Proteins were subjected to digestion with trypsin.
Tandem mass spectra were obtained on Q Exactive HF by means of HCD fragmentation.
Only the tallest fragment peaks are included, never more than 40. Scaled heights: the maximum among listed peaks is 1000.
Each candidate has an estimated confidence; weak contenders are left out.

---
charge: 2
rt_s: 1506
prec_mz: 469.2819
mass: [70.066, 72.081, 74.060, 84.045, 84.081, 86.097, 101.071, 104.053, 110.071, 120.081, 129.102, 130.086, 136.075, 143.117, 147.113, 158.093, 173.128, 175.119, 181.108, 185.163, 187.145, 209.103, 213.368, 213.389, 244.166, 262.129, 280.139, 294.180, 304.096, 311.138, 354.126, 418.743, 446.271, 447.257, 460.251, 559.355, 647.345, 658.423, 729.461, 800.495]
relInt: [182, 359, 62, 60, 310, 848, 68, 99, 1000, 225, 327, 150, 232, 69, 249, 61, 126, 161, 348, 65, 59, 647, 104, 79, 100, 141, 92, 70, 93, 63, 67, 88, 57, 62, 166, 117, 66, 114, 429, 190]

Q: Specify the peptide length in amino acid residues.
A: 9 residues in total.

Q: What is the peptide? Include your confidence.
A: HAAVLALSR
Chance of being right: 99%

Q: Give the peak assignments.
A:
175.119,y1
446.271,y4
559.355,y5
658.423,y6
729.461,y7
800.495,y8
209.103,b2
280.139,b3
158.093,y1-NH3
262.129,b3-H2O
181.108,a2
72.081,Imm-V
86.097,Imm-L/I
110.071,Imm-H